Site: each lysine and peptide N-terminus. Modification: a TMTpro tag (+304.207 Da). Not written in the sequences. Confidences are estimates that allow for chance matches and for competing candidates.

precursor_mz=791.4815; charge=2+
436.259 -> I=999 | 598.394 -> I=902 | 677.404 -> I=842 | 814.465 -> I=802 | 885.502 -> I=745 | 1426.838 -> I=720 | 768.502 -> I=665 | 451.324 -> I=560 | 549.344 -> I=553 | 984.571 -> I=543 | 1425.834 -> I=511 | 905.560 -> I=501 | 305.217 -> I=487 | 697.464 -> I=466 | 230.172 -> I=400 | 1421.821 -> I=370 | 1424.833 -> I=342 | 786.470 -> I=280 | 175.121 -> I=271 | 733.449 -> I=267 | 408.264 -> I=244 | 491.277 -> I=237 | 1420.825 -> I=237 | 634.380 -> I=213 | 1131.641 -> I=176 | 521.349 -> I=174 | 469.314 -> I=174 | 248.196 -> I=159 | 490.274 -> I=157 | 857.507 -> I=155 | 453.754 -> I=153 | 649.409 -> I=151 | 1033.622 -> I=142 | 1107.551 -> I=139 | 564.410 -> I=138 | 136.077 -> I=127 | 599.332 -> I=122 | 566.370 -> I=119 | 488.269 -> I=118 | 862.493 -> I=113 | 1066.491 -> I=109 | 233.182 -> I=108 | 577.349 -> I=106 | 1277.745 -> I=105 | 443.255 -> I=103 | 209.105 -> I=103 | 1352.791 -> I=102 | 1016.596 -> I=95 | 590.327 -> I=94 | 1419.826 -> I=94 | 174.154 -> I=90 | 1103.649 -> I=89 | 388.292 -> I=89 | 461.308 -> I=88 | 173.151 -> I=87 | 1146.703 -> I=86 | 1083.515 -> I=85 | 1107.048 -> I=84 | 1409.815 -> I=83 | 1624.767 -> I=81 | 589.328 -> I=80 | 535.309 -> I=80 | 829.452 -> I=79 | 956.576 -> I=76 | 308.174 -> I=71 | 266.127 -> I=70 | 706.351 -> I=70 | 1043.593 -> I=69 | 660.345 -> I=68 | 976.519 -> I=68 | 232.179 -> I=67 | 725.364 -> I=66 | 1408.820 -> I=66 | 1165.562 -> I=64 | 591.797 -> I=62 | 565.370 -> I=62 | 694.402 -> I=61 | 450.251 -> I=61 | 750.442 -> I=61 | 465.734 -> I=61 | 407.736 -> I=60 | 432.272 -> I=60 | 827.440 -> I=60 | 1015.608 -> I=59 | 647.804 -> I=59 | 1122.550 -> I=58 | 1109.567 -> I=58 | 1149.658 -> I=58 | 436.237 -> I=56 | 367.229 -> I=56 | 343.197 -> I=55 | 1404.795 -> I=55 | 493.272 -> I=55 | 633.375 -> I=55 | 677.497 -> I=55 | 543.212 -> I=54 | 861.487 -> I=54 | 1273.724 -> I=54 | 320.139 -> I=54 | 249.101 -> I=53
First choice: MIQHAVFK (prob. 99%)
Modifications: only the fixed ones
Precursor mass error: +8.0 ppm
Intensity explained: 54%
Bonds covered: 7 of 7
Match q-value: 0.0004
Neutral mass: 1580.948 Da
What each peak is: 209.105: internal-HA, 266.127: internal-QH, 305.217: intact tag, 308.174: internal-HAV, 407.736: b4++, 408.264: a1+, 436.237: internal-QHAV, 436.259: b1+, 443.255: b5++, 450.251: internal-IQHA, 451.324: y1+, 521.349: a2+, 549.344: b2+, 598.394: y2+, 649.409: a3+, 677.404: b3+, 697.464: y3+, 768.502: y4+, 786.470: a4+, 814.465: b4+, 857.507: a5+, 885.502: b5+, 905.560: y5+, 956.576: a6+, 984.571: b6+, 1016.596: y6-NH3+, 1033.622: y6+, 1103.649: a7+, 1131.641: b7+, 1146.703: y7+
Probable co-eluting peptide: TEVVETTQVYTEEETRR, 3+, precursor 792.08. Ions: 175.121: y1+, 432.272: y3+, 535.309: b2+, 634.380: b3+, 733.449: b4+, 862.493: b5+, 1083.515: y8+

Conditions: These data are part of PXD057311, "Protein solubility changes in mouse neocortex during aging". Sample source (organism): Mus musculus. Sample conditions: run type: fraction series; material: neocortex; fraction: basic pH fraction 30. Enzyme: trypsin. The spectra come from Orbitrap Exploris 480, and fragmentation was by HCD.